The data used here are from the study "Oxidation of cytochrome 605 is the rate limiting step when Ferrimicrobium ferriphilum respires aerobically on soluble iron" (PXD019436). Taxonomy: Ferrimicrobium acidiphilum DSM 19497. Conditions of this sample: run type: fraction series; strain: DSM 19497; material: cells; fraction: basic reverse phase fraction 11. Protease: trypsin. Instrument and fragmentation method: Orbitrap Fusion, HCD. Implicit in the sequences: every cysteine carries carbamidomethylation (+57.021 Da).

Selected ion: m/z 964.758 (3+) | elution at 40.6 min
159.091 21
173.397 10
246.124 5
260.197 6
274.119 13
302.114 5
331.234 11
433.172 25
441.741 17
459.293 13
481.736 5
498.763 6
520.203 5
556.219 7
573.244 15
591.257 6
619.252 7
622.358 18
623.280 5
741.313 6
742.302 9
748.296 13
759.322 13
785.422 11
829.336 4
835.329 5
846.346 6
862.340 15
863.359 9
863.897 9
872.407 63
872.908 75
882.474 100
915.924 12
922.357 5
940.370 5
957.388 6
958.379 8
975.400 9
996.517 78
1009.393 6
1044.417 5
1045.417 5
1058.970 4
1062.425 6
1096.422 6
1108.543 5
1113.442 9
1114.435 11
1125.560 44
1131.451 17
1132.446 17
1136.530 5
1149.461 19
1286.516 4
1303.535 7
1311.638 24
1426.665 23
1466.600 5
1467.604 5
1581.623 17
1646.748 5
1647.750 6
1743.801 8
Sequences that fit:
1) SWGNQWSESSPGYDWENPYYQALK 99%
Formula: C133H174N32O42
Theoretical neutral mass: 2891.2463 Da
Bonds covered: 18 of 23
Organism: Ferrimicrobium acidiphilum
Neutral mass: 2891.252 Da
Residues whose order the peaks leave open: S1-W2, G3-Q5, S7-E8, L23-K24
Fragment matches: y2 = 260.197, y3 = 331.234, y4 = 459.293, y5 = 622.358, y6 = 785.422, y7 = 882.474, y7++ = 441.741, y8 = 996.517, y8++ = 498.763, y9 = 1125.560, y10 = 1311.638, y11 = 1426.665, y13 = 1646.748, y14 = 1743.801, y14++ = 872.407, y15++ = 915.924, b2 = 274.119, b5 = 573.244, b6 = 759.322, b8 = 975.400, b9 = 1062.425, b10 = 1149.461, b12 = 1303.535, b13 = 1466.600, b14 = 1581.623, y9-NH3 = 1108.543, y14-NH3++ = 863.897, y18-NH3++ = 1058.970, b5-NH3 = 556.219, b6-H2O = 741.313, b6-NH3 = 742.302, b8-H2O = 957.388, b8-NH3 = 958.379, b9-H2O = 1044.417, b10-H2O = 1131.451, b12-NH3 = 1286.516, a2 = 246.124, int(DW) = 302.114, int(PGYD) = 433.172, int(PGYDW) = 619.252, int(PYYQA) = 623.280, int(PGYDWE) = 748.296, W immonium = 159.091, y14++ isotope = 872.908, b9-H2O isotope = 1045.417, b10-H2O isotope = 1132.446, b13 isotope = 1467.604, y13 isotope = 1647.750